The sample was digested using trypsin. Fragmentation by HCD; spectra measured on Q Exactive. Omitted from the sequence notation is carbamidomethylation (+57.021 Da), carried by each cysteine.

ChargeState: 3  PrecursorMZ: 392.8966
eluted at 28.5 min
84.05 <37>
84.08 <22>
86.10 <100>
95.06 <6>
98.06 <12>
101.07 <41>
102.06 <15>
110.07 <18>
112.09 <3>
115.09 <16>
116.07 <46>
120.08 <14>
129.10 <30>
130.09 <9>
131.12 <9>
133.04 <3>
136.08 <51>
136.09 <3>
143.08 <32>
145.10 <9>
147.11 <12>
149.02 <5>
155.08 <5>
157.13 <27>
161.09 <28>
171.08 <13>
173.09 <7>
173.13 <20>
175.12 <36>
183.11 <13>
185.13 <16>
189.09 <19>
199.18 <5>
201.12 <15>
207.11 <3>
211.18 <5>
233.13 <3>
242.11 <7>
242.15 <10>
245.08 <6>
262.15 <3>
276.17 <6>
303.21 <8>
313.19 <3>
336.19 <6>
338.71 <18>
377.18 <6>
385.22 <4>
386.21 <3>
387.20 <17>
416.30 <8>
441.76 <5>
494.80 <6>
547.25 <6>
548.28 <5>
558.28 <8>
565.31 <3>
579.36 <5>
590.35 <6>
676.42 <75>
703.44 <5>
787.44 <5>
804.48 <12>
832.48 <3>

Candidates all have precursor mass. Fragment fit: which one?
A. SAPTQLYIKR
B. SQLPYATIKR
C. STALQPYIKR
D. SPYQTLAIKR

STALQPYIKR, choice C. Matched b and y ion counts: 4 for A, 3 for B, 9 for C and 3 for D.

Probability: 99%
Fragment annotation: 175.12 = y1; 303.21 = y2; 416.30 = y3; 579.36 = y4; 676.42 = y5; 338.71 = y5++; 804.48 = y6; 494.80 = y8++; 189.09 = b2; 787.44 = y6-NH3; 171.08 = b2-H2O; 242.11 = b3-H2O; 161.09 = a2; 145.10 = internal TA-CO; 155.08 = internal TA-H2O; 157.13 = internal AL-CO; 173.09 = internal TA; 185.13 = internal AL; 242.15 = internal LQ; 313.19 = internal ALQ; 84.05 = Imm-Q-NH3; 84.08 = Imm-K-NH3; 86.10 = Imm-L/I; 101.07 = Imm-Q; 112.09 = Imm-R-NH3; 136.08 = Imm-Y